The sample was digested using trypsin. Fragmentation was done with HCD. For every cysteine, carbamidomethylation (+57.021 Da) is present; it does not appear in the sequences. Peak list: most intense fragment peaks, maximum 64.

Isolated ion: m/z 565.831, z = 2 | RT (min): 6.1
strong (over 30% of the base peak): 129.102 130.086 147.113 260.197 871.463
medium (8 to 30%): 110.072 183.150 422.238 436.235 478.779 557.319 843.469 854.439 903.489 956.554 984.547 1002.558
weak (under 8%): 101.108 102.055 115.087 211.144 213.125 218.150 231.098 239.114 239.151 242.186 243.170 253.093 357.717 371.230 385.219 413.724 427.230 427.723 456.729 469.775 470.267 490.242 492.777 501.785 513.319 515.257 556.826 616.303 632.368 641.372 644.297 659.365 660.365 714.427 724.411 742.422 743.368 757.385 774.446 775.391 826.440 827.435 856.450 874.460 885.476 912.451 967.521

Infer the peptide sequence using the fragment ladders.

A neutral mass of 1129.647 Da follows from the precursor at m/z 565.831 with charge 2+.

y series read C-terminus first; origin at water plus a proton (19.018):
y1 147.113: +128.095 = K
y2 260.197: +113.084 = L/I
y ion 774.446: +514.249 = residues not identified by this step
y ion 903.489: +129.043 = E
y ion 1002.558: +99.069 = V
The whole peptide (MH+) lies 128.10 above the last y ion, matching K

Series: b; read from: N-terminus; start: a proton (1.007):
b ion 513.319: +512.312 = residues not identified by this step
b ion 641.372: +128.053 = Q
b ion 742.422: +101.050 = T
b ion 871.463: +129.041 = E
b ion 984.547: +113.084 = L/I
Beyond the last b ion, up to the whole peptide (MH+, less water): 128.10 = K

The complement of y 774.446 lies 156.10 from b 513.319: R

The peptide that matches is KVERQTELK, with a calculated mass of 1129.646 Da. These steps cannot tell L from I.

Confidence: high
Identified fragments:
- a1, 101.108
- imm. E, 102.055
- y1-18, 129.102
- y1-17, 130.086
- y1, 147.113
- b2-17, 211.144
- int. TE, 231.098
- y2-18, 242.186
- y2-17, 243.170
- y2, 260.197
- y3-18, 371.230
- int. VER, 385.219
- b7-18^2, 427.230
- b7-17^2, 427.723
- b7^2, 436.235
- b8^2, 492.777
- y8^2, 501.785
- b4, 513.319
- int. ERQT, 515.257
- parent-18^2, 556.826
- parent-17^2, 557.319
- b5, 641.372
- a6, 714.427
- b6-18, 724.411
- b6, 742.422
- y6, 774.446
- a7, 843.469
- b7-17, 854.439
- b7, 871.463
- y7-18, 885.476
- y7, 903.489
- a8, 956.554
- b8-17, 967.521
- b8, 984.547
- y8, 1002.558